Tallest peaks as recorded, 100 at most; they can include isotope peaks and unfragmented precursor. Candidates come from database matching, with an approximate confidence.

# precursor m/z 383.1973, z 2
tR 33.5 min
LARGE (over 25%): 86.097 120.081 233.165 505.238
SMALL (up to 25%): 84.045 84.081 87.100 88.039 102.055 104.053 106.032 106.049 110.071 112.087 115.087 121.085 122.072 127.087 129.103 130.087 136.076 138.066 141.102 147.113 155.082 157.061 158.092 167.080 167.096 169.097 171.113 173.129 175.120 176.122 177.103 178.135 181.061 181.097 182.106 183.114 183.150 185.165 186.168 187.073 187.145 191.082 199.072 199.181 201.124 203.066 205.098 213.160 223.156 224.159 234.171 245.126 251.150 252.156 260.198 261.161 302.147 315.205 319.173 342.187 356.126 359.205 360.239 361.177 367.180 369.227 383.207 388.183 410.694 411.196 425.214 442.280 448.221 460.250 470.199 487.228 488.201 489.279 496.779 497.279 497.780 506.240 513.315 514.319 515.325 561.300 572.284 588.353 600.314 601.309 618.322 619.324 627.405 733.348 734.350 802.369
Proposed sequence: FIGEGSR - very strong
Mods: none
Molecular formula: C33H52N10O11
Calculated monoisotopic mass: 764.3817 Da
Share of listed intensity explained: 53%
Bond coverage: 5 of 6
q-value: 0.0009
Source protein: 26S proteasome regulatory subunit 8 (101747034, A0A8R1WJE1)
Position in protein: 220-226
Residues the ladder does not order: G5-S6
Annotated peaks: [(175.120, "y1"), (319.173, "y3"), (448.221, "y4"), (505.238, "y5"), (618.322, "y6"), (261.161, "b2"), (158.092, "y1-NH3"), (245.126, "y2-NH3"), (302.147, "y3-NH3"), (487.228, "y5-H2O"), (600.314, "y6-H2O"), (233.165, "a2"), (171.113, "int(IG)"), (187.073, "int(GE)"), (84.045, "Imm-E-H2O"), (86.097, "Imm-L/I"), (102.055, "Imm-E"), (112.087, "Imm-R-NH3"), (120.081, "Imm-F"), (87.100, "Imm-L/I isotope"), (121.085, "Imm-F isotope"), (176.122, "y1 isotope"), (234.171, "a2 isotope"), (506.240, "y5 isotope"), (619.324, "y6 isotope")]

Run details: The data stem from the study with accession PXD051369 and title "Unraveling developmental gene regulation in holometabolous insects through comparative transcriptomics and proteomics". Sample organism: Bombyx mori. Sample details: material: whole animal; time: pupa, day 3 post-pupation; stage: pupa. Proteolysis was carried out with trypsin. The peptide ions were fragmented by HCD; the mass spectrometer was Orbitrap Exploris 480.